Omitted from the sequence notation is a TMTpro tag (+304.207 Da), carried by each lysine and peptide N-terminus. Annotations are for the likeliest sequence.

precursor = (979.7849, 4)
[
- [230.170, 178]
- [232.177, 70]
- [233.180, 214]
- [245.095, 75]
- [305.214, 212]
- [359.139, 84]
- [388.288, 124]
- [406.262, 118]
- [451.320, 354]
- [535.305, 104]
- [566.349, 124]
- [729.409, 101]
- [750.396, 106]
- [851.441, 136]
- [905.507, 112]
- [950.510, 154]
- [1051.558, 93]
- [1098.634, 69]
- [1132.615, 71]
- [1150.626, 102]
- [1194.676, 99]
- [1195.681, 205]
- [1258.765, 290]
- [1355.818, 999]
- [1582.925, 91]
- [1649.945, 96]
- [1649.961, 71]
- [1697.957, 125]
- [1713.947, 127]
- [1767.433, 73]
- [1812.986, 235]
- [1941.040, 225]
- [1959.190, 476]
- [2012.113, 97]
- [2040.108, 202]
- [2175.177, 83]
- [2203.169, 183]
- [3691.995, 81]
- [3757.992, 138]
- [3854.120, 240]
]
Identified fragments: 451.320 = y1, 566.349 = y2, 729.409 = y3, 1258.765 = y5, 1355.818 = y6, 1713.947 = y9, 406.262 = b1, 535.305 = b2, 750.396 = b5, 851.441 = b6, 950.510 = b7, 1051.558 = b8, 1150.626 = b9, 1582.925 = b10, 1697.957 = b11, 1812.986 = b12, 1941.040 = b13, 2040.108 = b14, 2203.169 = b15, 1649.945 = y9-CH4SO, 1132.615 = b9-H2O, 2012.113 = a14, 2175.177 = a15, 245.095 = int PM(ox), 359.139 = int PM(ox)N, 905.507 = int PPKYD, 305.214 = intact tag
ID: TEGGTTVTVKDDQVYPM(ox)NPPKYDK
Match confidence: firm, 99%
Theoretical neutral mass: 3915.1082 Da; Error: +0.6 ppm; Intensity explained: 70%; Source protein: Myosin-1 (Myh1, Q5SX40); Measured neutral mass: 3915.110 Da

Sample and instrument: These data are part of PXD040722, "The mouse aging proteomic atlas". Origin (species): Mus musculus. Sample details: strain: C57BL/6J; genotype: wild type; mixed in run: ages 6, 15, 24 and 30 months. The digesting enzyme was trypsin. What were the spectra measured on? Orbitrap Fusion Lumos.